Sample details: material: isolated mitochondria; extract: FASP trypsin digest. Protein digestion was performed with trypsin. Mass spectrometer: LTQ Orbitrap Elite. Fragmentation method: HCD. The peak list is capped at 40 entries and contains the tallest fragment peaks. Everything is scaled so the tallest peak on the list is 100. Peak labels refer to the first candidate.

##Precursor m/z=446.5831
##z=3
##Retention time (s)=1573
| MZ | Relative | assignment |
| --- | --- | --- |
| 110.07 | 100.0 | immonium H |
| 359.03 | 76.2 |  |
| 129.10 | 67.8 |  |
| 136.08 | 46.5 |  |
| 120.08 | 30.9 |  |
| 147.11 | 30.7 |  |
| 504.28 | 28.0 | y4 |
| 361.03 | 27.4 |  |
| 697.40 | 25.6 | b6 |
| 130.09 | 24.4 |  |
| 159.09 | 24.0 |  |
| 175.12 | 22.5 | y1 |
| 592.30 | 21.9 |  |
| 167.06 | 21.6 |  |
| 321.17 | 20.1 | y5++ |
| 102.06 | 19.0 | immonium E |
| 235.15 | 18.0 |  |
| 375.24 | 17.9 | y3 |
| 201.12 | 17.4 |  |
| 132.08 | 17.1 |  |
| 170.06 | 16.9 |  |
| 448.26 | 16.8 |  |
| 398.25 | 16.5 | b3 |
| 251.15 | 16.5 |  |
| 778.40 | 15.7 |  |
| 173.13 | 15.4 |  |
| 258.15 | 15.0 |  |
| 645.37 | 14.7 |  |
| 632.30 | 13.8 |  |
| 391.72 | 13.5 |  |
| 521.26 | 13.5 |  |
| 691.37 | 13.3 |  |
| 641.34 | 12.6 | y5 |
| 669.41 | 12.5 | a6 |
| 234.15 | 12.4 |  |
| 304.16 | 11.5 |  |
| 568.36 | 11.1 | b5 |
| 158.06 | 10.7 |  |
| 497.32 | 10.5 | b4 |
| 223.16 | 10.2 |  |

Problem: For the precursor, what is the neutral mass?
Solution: Result 1336.727 Da; calc: (m/z − 1.00728) × 3.

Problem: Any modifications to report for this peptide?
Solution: None to report.

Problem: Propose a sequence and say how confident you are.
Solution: RLQVAEHEVTR 99%
Probably co-isolated: LSVAATSDK [z=2] - y1 147.11, b2 201.12, y5 521.26, y6 592.30, y7 691.37, y8 778.40